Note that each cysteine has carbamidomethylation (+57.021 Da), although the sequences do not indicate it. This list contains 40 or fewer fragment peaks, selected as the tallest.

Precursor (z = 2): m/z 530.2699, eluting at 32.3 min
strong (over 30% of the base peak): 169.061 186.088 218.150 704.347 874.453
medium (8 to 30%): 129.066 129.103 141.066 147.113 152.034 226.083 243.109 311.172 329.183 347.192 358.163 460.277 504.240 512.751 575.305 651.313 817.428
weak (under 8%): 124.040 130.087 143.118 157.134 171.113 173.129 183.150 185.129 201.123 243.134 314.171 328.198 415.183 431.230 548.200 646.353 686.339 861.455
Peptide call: GQGLEDLEAK 0.99
Mods: none
Chemical formula: C44H74N12O18
Calculated monoisotopic mass: 1058.5244 Da
Error: +0.8 ppm
Matched intensity: 72%
Bond coverage: 8 of 9
Species: Homo sapiens
Peak labels: y1 at 147.113 | y2 at 218.150 | y3 at 347.192 | y4 at 460.277 | y5 at 575.305 | y6 at 704.347 | y7 at 817.428 | y8 at 874.453 | b2 at 186.088 | b3 at 243.109 | y1-H2O at 129.103 | y1-NH3 at 130.087 | y2-NH3 at 201.123 | y3-H2O at 329.183 | y6-H2O at 686.339 | b2-NH3 at 169.061 | b3-NH3 at 226.083 | internal-GL-CO at 143.118 | internal-GL at 171.113 | internal-LE at 243.134 | internal-LEA at 314.171 | internal-LED at 358.163 | internal-GLED at 415.183

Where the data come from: Sample organism: Homo sapiens. Fragmentation type: HCD.